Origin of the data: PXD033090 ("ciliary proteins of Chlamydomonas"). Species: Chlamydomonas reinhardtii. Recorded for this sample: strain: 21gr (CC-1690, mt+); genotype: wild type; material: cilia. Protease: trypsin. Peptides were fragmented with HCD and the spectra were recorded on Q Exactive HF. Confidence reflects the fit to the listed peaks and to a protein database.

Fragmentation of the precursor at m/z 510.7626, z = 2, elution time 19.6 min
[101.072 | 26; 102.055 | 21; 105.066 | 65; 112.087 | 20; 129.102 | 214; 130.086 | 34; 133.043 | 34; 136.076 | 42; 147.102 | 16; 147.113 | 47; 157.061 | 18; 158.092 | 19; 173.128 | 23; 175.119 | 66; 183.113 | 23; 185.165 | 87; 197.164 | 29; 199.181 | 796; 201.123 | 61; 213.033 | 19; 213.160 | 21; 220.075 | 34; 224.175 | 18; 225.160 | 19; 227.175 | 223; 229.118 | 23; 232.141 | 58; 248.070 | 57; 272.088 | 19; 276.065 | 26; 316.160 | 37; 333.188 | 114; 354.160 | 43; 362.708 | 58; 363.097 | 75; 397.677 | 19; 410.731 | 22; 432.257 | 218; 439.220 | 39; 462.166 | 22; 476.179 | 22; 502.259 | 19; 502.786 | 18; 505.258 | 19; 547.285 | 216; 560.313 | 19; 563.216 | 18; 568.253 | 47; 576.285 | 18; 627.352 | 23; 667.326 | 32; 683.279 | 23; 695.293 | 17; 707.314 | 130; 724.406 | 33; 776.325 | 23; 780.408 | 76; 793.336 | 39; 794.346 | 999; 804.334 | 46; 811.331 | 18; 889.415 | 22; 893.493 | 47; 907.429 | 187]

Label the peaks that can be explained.
mz,ion
175.12,y1
232.14,y2
333.19,y3
432.26,y4
547.29,y5
707.31,y6
354.16,y6(2+)
794.35,y7
397.68,y7(2+)
907.43,y8
227.18,b2
158.09,y1-NH3
316.16,y3-NH3
889.42,y8-H2O
199.18,a2
173.13,LS-CO internal
183.11,LS-H2O internal
201.12,LS internal
220.08,SC[Carbamidomethyl]-CO internal
248.07,SC[Carbamidomethyl] internal
276.07,C[Carbamidomethyl]D internal
363.10,SC[Carbamidomethyl]D internal
462.17,SC[Carbamidomethyl]DV internal
476.18,LSC[Carbamidomethyl]D internal
112.09,R-NH3 immonium
133.04,C(cam) immonium

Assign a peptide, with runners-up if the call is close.
ILSC[Carbamidomethyl]DVTGR
Confidence in the match: confident
Apparently also in the isolation window: KLIVEYEK/2 at m/z 511.30, with y1 147.11, y3 439.22, y5 667.33, y6 780.41, y7 893.49